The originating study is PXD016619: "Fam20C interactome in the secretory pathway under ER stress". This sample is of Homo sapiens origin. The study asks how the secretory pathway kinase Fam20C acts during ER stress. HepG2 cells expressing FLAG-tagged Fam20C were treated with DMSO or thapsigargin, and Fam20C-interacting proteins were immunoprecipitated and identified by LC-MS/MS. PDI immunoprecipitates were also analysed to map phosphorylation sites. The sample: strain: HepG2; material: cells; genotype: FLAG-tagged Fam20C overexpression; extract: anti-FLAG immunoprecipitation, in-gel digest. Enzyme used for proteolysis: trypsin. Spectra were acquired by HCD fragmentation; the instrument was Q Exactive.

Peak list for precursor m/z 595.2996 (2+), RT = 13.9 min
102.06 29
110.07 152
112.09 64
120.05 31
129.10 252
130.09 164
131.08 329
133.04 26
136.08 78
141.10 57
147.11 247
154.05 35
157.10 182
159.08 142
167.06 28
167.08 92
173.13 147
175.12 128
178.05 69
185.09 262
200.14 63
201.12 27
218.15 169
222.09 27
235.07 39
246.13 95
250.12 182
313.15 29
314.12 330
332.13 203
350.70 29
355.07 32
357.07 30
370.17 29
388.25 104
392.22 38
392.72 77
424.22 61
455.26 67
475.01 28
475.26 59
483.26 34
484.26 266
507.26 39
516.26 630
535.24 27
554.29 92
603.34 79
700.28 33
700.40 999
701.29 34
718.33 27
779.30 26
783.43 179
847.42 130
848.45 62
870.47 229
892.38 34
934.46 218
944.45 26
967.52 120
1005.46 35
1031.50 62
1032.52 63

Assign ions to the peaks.
147.11: y1 +K | 218.15: y2 +A | 388.25: y4 +GL | 603.34: y6 +SQ | 700.40: y7 +P | 350.70: y7++ | 847.42: y8 +M(+15.99) | 424.22: y8++ | 934.46: y9 +S | 516.26: y10++ +P | 159.08: b2 +SA | 129.10: y1-H2O | 130.09: y1-NH3 | 200.14: y2-H2O | 201.12: y2-NH3 | 783.43: y8-CH4SO | 392.22: y8-CH4SO++ | 870.47: y9-CH4SO | 967.52: y10-CH4SO | 484.26: y10-CH4SO++ | 507.26: y10-H2O++ | 131.08: a2 | 157.10: int. PS-CO | 167.08: int. PS-H2O | 185.09: int. PS | 235.07: int. SM(+15.99) | 313.15: int. PSQ | 314.12: int. PSM(+15.99)-H2O | 332.13: int. PSM(+15.99) | 370.17: int. PSQG | 483.26: int. PSQGL | 554.29: int. PSQGLA

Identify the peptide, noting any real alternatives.
SAPSM(+15.99)PSQGLAK
Conf.: very strong, 99%

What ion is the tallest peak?
m/z 700.40 is identified as y7, representing the last 7 residues (PSQGLAK), charge 1+.

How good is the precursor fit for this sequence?
Computed m/z 595.2977, giving +3.2 ppm error.

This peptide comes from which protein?
Myopalladin (MYPN, Q86TC9), residues 851 to 862.